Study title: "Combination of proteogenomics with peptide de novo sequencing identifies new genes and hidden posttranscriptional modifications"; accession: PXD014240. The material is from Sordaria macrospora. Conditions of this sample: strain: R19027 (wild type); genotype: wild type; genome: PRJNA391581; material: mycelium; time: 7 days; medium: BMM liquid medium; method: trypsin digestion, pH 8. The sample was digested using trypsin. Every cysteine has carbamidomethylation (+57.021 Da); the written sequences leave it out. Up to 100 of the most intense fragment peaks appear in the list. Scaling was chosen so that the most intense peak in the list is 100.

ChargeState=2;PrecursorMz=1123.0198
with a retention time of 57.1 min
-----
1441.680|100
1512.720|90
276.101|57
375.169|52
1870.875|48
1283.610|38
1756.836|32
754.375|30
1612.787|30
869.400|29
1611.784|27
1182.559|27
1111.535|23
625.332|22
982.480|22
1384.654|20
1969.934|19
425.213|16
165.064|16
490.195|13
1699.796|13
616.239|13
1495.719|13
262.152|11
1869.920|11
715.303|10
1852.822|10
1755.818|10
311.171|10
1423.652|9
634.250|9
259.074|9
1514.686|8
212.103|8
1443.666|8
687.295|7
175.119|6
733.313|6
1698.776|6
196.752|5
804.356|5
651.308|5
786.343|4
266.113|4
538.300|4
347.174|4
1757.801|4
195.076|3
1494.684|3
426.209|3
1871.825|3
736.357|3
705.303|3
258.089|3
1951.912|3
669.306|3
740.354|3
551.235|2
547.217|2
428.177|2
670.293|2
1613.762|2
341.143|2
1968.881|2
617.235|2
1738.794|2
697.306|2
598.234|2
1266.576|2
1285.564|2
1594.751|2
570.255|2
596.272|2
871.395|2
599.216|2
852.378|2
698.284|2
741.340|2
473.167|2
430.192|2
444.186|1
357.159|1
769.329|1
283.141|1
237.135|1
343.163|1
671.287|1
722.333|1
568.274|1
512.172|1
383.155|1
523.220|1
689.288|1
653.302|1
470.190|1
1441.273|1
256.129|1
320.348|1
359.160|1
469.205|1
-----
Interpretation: M[+15.9949]QVDGSVAGTTAEIDESLYSR, 99%
PTMs: oxidation on M1
Calculated monoisotopic mass: 2244.0216 Da
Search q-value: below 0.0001
Source protein: Ubiquitin-activating enzyme E1 1 (SMACR_01774, A0A8S9A3E3)
Species: Sordaria macrospora
Labelled peaks: 175.119 (y1), 212.103 (b2-CH4SO), 258.089 (b2-H2O), 259.074 (b2-NH3), 262.152 (y2), 276.101 (b2), 311.171 (b3-CH4SO), 343.163 (internal-QVD), 347.174 (a3), 357.159 (b3-H2O), 375.169 (b3), 425.213 (y3), 473.167 (b4-NH3), 490.195 (b4), 538.300 (y4), 547.217 (b5), 570.255 (b6-CH4SO), 616.239 (b6-H2O), 625.332 (y5), 634.250 (b6), 715.303 (b7-H2O), 733.313 (b7), 736.357 (y6-H2O), 740.354 (b8-CH4SO), 754.375 (y6), 786.343 (b8-H2O), 804.356 (b8), 852.378 (y7-NH3), 869.400 (y7), 982.480 (y8), 1111.535 (y9), 1182.559 (y10), 1266.576 (y11-NH3), 1283.610 (y11), 1384.654 (y12), 1423.652 (y13-H2O), 1441.680 (y13), 1512.720 (y14), 1594.751 (y15-NH3), 1611.784 (y15), 1612.787 (y15 isotope), 1738.794 (y17-NH3), 1755.818 (y17), 1870.875 (y18), 1951.912 (y19-H2O), 1969.934 (y19)